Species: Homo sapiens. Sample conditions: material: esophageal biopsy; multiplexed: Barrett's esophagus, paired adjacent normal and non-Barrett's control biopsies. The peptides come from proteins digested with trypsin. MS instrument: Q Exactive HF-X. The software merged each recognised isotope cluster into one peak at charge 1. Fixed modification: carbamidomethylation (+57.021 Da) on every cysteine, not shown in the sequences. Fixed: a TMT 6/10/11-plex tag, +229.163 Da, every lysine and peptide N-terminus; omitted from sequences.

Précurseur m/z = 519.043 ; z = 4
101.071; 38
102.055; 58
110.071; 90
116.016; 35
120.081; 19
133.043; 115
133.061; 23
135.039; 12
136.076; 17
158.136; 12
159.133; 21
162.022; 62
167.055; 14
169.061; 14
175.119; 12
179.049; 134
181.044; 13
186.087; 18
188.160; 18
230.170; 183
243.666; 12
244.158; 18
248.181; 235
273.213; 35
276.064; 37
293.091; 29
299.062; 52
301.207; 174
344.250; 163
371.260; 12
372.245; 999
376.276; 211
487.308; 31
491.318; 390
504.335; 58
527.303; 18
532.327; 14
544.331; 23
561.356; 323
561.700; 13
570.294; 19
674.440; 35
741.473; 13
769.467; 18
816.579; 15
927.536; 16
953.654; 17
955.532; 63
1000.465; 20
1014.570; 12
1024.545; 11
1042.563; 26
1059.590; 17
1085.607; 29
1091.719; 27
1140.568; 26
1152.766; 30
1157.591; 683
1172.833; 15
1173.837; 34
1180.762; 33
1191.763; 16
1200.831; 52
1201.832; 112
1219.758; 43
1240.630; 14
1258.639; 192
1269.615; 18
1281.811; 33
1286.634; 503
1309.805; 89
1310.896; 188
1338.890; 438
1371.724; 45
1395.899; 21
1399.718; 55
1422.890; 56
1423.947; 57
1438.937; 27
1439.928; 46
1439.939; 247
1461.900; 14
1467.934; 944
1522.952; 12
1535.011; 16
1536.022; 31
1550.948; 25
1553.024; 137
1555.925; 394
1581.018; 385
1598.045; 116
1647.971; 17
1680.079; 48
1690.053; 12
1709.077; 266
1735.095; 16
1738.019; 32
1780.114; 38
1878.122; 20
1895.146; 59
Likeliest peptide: RHVFGESDELIGQK, probability 99%
Chemical formula: C86[13C]8H151N23[15N]2O27; Calculated monoisotopic mass: 2072.1420 Da; Matched intensity: 29%; Stretches of unproven order: R1-F4, G5-E6
Explained peaks: 1157.591 b8, 1286.634 b9, 561.356 y3, 376.276 y1, 1258.639 a9, 230.170 intact tag, 110.071 imm. H, 955.532 b6, 102.055 imm. E, 504.335 y2, 1399.718 b10, 1371.724 a10, 101.071 imm. Q, 674.440 y4, 487.308 y2-NH3, 1042.563 b7, 1140.568 b8-NH3, 544.331 y3-NH3, 570.294 b8-H2O^2, 120.081 imm. F, 1269.615 b9-NH3, 244.158 y2-NH3^2, 769.467 b4, 927.536 a6, 741.473 a4, 1014.570 y7-NH3, 1024.545 b7-H2O